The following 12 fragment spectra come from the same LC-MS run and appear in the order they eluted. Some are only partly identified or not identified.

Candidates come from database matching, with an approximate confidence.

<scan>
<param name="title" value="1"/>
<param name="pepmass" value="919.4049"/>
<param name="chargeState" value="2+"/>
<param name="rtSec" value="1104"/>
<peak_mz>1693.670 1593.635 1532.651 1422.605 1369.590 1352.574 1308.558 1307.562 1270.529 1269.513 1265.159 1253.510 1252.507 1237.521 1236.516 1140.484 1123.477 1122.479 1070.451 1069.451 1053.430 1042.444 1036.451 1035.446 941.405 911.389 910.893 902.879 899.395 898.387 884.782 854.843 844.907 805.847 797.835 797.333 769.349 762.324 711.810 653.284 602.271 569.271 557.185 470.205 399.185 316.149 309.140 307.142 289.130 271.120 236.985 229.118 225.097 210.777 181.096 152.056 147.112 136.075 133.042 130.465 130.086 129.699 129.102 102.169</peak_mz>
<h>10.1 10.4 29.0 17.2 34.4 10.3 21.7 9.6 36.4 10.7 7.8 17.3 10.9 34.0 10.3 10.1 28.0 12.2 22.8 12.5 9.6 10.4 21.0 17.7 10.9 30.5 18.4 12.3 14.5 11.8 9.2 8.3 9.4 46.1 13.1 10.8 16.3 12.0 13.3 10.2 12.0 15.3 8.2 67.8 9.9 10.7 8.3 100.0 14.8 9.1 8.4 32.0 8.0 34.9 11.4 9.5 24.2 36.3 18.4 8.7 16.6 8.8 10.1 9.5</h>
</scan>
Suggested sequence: LDSTNANSHEGE(+14.02)VYC(+57.02)K
Chance of being right: 0.80
Close rivals: something unlisted (confidence 0.20)
Assigned peaks: y(1)-H2O (129.102), y(1)-NH3 (130.086), imm. C(cam) (133.042), imm. Y (136.075), y(1) (147.112), b(2) (229.118), y(2)-H2O (289.130), y(2) (307.142), b(3) (316.149), b(4)-H2O (399.185), y(3) (470.205), y(4) (569.271), b(6) (602.271), y(6) (769.349), y(7) (898.387), p-NH3(2+) (910.893), p-NH3(2+) isotope (911.389), y(8) (1035.446), y(8) isotope (1036.451), b(10) (1069.451), y(9) (1122.479), y(10) (1236.516), b(12)-NH3 (1252.507), b(12) (1269.513), y(11) (1307.562)

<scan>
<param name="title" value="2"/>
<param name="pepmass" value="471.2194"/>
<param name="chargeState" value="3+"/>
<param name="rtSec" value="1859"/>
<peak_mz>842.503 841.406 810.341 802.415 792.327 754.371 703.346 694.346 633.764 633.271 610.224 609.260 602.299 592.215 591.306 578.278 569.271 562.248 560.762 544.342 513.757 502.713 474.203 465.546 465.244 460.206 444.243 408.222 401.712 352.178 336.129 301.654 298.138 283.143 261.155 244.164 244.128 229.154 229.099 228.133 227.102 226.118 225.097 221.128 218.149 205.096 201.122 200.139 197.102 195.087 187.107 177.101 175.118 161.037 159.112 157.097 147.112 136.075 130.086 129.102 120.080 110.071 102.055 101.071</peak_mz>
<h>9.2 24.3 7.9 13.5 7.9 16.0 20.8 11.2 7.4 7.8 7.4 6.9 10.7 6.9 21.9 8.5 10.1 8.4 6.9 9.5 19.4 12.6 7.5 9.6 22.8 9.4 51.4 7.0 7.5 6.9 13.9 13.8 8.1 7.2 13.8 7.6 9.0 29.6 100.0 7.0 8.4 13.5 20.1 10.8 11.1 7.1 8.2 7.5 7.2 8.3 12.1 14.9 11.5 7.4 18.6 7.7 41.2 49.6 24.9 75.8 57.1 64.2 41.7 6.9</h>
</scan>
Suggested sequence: C(+39.99)LESHVTHGFNK
Chance of being right: 0.75
Close rivals: something unlisted (confidence 0.25)
Assigned peaks: imm. E (102.055), imm. H (110.071), imm. F (120.080), y(1)-H2O (129.102), y(1)-NH3 (130.086), y(1) (147.112), internal GF-CO (177.101), internal HG (195.087), internal SH-CO (197.102), internal VT (201.122), internal GF (205.096), internal SH (225.097), a(2) (229.099), y(2)-NH3 (244.128), y(2) (261.155), y(5)(2+) (301.654), y(6)(2+) (352.178), y(7)(2+) (401.712), y(3) (408.222), y(4) (465.244), p-NH3(3+) (465.546), b(8)(2+) (474.203), b(9)(2+) (502.713), y(9)(2+) (513.757), y(10)-H2O(2+) (569.271), y(10)(2+) (578.278), b(5)-H2O (592.215), y(5) (602.299), b(5) (610.224), b(11)(2+) (633.271), y(6) (703.346), b(7)-H2O (792.327), y(7) (802.415), b(7) (810.341)

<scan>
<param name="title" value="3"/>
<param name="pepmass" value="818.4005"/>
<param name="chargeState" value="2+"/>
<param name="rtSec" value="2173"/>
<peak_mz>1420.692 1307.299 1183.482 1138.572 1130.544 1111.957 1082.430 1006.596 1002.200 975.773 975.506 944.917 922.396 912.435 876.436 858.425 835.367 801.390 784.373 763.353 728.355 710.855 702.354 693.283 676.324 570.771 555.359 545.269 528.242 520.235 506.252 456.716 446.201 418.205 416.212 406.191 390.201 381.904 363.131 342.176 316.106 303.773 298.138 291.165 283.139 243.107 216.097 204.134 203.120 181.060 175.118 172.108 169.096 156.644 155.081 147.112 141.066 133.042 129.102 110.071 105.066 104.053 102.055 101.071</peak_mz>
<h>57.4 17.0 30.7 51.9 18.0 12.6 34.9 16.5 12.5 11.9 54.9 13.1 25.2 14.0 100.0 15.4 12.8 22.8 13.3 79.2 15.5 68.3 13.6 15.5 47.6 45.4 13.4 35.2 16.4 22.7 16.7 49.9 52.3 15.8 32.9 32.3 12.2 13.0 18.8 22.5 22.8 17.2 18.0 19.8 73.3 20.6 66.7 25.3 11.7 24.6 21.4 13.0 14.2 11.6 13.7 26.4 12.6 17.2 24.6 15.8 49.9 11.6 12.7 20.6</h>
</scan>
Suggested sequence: SQPGQYVLSGVNN(+0.98)GSK
Chance of being right: 0.98
Intensity explained: 49%
Protein: SHC-transforming protein 1-like (LOC116299283, A0A6P8I717)
Location: 436-451
Assigned peaks: imm. Q (101.071), y(1)-H2O (129.102), y(1) (147.112), b(2) (216.097), internal QPG (283.139), y(3) (291.165), y(4) (406.191), internal PGQY (446.201), y(5) (520.235), internal PGQYV (545.269), y(7) (676.324), y(14)(2+) (710.855), y(8) (763.353), y(9)-H2O (858.425), y(9) (876.436), y(10) (975.506), y(11) (1138.572), y(14) (1420.692)

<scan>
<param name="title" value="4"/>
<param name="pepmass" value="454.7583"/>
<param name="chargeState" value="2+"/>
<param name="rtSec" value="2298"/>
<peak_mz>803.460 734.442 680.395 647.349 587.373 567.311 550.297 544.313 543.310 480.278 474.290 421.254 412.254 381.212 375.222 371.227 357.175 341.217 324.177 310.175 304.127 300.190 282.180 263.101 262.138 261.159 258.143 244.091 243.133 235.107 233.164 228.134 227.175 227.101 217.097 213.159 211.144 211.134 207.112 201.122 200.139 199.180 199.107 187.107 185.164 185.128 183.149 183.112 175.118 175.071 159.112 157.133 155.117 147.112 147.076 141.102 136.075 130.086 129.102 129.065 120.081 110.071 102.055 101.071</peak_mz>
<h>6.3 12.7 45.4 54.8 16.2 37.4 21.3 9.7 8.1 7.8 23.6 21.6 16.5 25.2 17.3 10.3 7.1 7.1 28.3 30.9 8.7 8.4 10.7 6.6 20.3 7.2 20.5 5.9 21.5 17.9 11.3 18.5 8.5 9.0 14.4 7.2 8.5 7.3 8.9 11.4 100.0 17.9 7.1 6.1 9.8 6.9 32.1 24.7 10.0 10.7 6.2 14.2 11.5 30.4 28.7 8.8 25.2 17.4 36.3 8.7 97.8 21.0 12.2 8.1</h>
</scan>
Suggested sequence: SSFIVIDK
Chance of being right: 0.99
Intensity explained: 27%
Protein: Adhesion G protein-coupled receptor B2-like isoform X1 (LOC116303512, A0A6P8IPX3)
Location: 792-799
Assigned peaks: imm. F (120.081), y(1)-H2O (129.102), y(1)-NH3 (130.086), a(2) (147.076), y(1) (147.112), b(2) (175.071), y(2) (262.138), b(3)-H2O (304.127), y(3) (375.222), y(4) (474.290), y(5) (587.373), y(6) (734.442), y(7)-H2O (803.460)

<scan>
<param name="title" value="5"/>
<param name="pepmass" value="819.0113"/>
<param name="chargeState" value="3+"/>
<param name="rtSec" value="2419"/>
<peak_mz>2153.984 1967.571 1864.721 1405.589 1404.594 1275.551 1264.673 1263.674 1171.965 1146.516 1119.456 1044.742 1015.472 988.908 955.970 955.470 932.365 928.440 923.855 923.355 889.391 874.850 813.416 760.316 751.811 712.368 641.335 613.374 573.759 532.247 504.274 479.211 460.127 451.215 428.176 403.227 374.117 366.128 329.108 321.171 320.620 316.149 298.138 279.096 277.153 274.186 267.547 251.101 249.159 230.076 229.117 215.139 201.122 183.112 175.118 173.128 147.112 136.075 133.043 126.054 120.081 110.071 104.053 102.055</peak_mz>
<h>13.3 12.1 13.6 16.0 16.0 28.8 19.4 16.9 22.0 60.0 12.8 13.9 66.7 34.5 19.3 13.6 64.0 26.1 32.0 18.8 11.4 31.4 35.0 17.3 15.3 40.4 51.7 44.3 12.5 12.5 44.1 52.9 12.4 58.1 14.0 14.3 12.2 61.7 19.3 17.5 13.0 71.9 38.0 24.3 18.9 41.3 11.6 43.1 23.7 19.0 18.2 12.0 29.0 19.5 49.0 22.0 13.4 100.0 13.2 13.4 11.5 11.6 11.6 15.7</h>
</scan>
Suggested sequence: not identified

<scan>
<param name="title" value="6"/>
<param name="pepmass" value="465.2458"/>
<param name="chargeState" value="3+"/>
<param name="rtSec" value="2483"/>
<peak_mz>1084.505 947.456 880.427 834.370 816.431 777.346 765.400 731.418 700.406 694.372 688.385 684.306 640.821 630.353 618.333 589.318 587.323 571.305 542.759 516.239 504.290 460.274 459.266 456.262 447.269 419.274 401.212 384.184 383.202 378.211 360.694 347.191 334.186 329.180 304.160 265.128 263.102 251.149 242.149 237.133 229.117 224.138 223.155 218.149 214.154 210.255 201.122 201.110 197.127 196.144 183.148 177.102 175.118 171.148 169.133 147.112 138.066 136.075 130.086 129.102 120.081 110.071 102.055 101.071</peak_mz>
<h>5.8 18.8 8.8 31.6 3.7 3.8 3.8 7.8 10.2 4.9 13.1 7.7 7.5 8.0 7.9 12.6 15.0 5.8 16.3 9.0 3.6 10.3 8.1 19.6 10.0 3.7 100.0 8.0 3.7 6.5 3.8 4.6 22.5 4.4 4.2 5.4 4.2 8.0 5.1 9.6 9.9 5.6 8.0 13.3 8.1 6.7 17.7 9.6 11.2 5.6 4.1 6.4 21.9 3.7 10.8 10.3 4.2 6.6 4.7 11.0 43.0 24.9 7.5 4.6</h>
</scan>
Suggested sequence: LPVHIGNFDPER
Chance of being right: 0.99
Intensity explained: 61%
Protein: Uncharacterized protein LOC116298000 (LOC116298000, A0A6P8IBK4)
Location: 161-172
Assigned peaks: imm. E (102.055), imm. H (110.071), imm. F (120.081), internal PV-CO (169.133), y(1) (175.118), a(2) (183.148), internal PV (197.127), y(3)(2+) (201.110), internal HI-CO (223.155), b(4)(2+) (224.138), internal VH (237.133), internal HI (251.149), internal FD (263.102), y(2) (304.160), internal PVH (334.186), y(3)-H2O (383.202), y(3)-NH3 (384.184), y(3) (401.212), a(4) (419.274), b(4) (447.269), internal PVHIG (504.290), y(4) (516.239), y(9)(2+) (542.759), internal PVHIGN (618.333), y(11)(2+) (640.821), b(7) (731.418), y(6) (777.346), y(7) (834.370), y(8) (947.456), y(9) (1084.505)

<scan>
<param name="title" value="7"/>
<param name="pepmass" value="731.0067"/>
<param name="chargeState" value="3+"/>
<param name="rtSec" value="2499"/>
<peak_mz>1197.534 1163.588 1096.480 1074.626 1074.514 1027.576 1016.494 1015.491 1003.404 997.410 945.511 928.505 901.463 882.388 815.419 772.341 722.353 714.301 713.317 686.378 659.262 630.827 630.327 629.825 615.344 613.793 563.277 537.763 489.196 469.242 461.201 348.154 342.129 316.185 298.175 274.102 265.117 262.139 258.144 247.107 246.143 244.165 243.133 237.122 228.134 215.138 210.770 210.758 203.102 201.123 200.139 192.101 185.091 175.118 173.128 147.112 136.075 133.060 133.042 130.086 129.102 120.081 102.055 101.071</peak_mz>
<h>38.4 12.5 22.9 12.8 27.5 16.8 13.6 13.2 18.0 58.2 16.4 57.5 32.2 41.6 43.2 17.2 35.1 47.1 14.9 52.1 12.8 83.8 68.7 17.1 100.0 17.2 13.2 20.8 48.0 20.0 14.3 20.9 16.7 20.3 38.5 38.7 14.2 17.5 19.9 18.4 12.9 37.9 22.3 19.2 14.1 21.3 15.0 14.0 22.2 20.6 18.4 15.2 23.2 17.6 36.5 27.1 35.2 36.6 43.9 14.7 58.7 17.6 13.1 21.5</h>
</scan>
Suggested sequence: NDGKEDIC(+57.02)AC(+57.02)VIEAPGSNLK picked at isotope +1
Chance of being right: 0.90
Intensity explained: 37%
Assigned peaks: imm. E (102.055), y(1)-H2O (129.102), y(1)-NH3 (130.086), imm. C(cam) (133.042), y(1) (147.112), internal PGSNL (469.242), y(6) (615.344), y(12)(2+) (629.825), y(12)(2+) isotope (630.327), y(12)(2+) 2nd isotope (630.827), b(6) (659.262), y(7) (686.378), b(7) (772.341), y(8) (815.419), y(9) (928.505), b(9) (1003.404), y(10) (1027.576)

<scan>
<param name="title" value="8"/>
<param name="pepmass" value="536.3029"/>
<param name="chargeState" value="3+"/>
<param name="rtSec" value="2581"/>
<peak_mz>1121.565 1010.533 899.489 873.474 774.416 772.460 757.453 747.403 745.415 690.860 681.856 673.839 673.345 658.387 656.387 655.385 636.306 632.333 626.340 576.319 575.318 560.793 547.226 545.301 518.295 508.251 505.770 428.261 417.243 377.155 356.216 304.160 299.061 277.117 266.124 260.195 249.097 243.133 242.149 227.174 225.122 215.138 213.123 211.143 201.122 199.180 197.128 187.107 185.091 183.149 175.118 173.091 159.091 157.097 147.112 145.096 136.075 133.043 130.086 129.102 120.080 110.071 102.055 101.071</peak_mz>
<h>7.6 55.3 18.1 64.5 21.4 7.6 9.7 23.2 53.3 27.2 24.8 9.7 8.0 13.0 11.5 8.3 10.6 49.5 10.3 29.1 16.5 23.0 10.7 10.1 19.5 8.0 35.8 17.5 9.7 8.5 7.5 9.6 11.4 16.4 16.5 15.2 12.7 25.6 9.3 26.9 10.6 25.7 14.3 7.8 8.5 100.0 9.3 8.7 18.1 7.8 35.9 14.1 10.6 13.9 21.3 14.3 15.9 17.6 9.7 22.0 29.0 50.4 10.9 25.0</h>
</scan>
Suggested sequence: no confident match

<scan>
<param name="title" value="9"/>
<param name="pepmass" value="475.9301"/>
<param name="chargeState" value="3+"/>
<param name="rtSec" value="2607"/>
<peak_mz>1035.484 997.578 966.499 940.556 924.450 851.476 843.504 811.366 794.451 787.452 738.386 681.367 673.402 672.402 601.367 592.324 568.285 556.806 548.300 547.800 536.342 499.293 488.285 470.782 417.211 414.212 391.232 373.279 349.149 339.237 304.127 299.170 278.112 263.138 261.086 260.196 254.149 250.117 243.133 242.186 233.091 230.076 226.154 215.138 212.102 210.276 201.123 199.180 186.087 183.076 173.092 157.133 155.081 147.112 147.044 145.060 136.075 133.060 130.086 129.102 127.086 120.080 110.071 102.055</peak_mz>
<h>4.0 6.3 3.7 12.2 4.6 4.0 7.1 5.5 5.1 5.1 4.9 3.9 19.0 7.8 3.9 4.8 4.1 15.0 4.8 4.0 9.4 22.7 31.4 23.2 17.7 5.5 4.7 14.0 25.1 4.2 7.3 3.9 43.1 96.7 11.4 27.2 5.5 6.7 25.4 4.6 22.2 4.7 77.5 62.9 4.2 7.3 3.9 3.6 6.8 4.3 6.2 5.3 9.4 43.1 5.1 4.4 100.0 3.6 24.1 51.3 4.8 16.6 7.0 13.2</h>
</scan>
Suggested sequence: LEAN(+0.98)GPGLHYILK
Chance of being right: 0.99
Intensity explained: 52%
Protein: Fibronectin type III domain-containing protein-like (LOC116286544, A0A6P8GZP3)
Location: 759-771
Assigned peaks: imm. E (102.055), imm. H (110.071), internal GP-CO (127.086), y(1)-H2O (129.102), y(1)-NH3 (130.086), imm. Y (136.075), y(1) (147.112), internal GP (155.081), internal GPG (212.102), a(2) (215.138), y(2)-H2O (242.186), b(2) (243.133), y(2) (260.196), y(3) (373.279), internal LHY (414.212), y(8)(2+) (470.782), y(9)(2+) (499.293), y(4) (536.342), y(10)(2+) (556.806), internal PGLHY (568.285), y(11)(2+) (592.324), y(5) (673.402), internal PGLHYI (681.367), y(7) (843.504), y(8) (940.556), y(9) (997.578), b(10)-H2O (1035.484)

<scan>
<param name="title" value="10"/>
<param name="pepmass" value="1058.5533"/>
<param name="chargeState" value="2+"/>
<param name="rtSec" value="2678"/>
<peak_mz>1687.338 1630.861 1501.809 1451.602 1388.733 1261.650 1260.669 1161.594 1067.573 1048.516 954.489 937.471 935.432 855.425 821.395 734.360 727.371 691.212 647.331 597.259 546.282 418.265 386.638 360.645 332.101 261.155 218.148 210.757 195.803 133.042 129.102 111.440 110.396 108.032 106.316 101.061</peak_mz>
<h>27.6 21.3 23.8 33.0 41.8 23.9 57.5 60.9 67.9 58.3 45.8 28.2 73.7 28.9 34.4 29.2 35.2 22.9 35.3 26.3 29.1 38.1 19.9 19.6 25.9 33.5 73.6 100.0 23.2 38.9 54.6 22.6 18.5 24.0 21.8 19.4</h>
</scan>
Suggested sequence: KNNQELQVLLNSSNDSIAK picked at isotope +1
Chance of being right: 0.99
Intensity explained: 62%
Protein: GRIP and coiled-coil domain-containing protein 2-like (LOC116301995, A0A6P8IJG5)
Location: 1548-1566
Assigned peaks: y(1)-H2O (129.102), y(2) (218.148), y(4) (418.265), b(5)-NH3 (597.259), y(6) (647.331), b(6) (727.371), y(7) (734.360), y(8) (821.395), b(7) (855.425), y(9) (935.432), b(8)-NH3 (937.471), b(8) (954.489), y(10) (1048.516), b(9) (1067.573), y(11) (1161.594), y(12) (1260.669), y(13) (1388.733), y(14) (1501.809), y(15) (1630.861)

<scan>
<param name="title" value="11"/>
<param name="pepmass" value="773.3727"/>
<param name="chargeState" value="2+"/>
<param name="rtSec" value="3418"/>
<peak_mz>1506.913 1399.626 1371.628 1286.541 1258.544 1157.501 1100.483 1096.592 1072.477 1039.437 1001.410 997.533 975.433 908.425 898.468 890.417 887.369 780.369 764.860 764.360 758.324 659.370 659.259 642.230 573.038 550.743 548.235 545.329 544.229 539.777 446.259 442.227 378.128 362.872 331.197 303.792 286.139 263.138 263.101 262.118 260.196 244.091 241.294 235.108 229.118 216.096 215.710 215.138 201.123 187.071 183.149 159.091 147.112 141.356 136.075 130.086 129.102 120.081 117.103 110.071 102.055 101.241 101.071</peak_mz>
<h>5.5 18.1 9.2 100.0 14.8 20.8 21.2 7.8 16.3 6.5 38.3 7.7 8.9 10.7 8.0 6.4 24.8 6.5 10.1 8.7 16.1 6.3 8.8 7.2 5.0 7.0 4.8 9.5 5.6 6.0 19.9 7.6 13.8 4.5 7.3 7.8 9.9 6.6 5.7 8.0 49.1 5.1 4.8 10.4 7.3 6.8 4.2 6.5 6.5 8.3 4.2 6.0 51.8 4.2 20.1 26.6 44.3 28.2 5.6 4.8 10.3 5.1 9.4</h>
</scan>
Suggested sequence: C(+39.99)PFRDVENVGELK
Chance of being right: 0.70
Close rivals: something unlisted (confidence 0.30)
Assigned peaks: imm. E (102.055), imm. F (120.081), y(1)-H2O (129.102), y(1)-NH3 (130.086), y(1) (147.112), internal GE (187.071), internal VE-CO (201.123), internal EN-CO (216.096), internal VE (229.118), internal EN (244.091), y(2) (260.196), internal VGE (286.139), internal VENV (442.227), y(4) (446.259), b(4) (544.229), y(5) (545.329), b(9)(2+) (550.743), b(5)-NH3 (642.230), b(5) (659.259), y(6) (659.370), b(6) (758.324), p-H2O(2+) (764.360), p-NH3(2+) (764.860), b(7) (887.369), b(8) (1001.410), a(9) (1072.477), b(9) (1100.483), b(10) (1157.501), a(11) (1258.544), b(11) (1286.541), a(12) (1371.628), b(12) (1399.626)

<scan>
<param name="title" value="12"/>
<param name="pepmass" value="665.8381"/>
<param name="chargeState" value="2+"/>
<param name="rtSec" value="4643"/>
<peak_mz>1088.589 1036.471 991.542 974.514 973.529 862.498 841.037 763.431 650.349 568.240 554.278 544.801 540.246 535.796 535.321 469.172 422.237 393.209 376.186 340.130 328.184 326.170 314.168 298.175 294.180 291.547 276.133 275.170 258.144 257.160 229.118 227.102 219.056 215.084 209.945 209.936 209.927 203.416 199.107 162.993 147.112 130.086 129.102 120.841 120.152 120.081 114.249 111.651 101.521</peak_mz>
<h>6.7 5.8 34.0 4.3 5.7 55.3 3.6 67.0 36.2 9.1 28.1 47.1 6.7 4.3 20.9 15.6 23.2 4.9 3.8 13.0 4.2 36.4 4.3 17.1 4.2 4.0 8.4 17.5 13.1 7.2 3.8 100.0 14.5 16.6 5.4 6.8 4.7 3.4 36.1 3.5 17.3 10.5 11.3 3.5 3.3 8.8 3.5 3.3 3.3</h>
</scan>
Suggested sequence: C(+39.99)VPEVLDIFQK
Chance of being right: 0.75
Close rivals: something unlisted (confidence 0.25)
Assigned peaks: imm. F (120.081), y(1)-H2O (129.102), y(1)-NH3 (130.086), y(1) (147.112), internal PE-CO (199.107), a(2) (215.084), internal PE (227.102), internal EV (229.118), y(2)-H2O (257.160), y(2)-NH3 (258.144), y(2) (275.170), internal FQ (276.133), internal VPE (326.170), internal VLD (328.184), b(3) (340.130), internal DIF (376.186), y(3) (422.237), b(4) (469.172), y(4) (535.321), y(9)-H2O(2+) (535.796), a(5) (540.246), y(9)(2+) (544.801), internal PEVLD (554.278), b(5) (568.240), y(5) (650.349), y(6) (763.431), y(7) (862.498), y(8)-H2O (973.529), y(8)-NH3 (974.514), y(8) (991.542), y(9) (1088.589)

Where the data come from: Derived from Actinia fragacea. SDT lysis with sonication (tissues homogenised), FASP with trypsin digestion, C18 desalting; nano-LC-MS/MS on PepMap C18 column, Q Exactive HF, positive mode, data-dependent top-15 acquisition. Experimental condition: extract: SDT buffer protein extract, trypsin digest. Digest: trypsin. Data were collected on Q Exactive HF.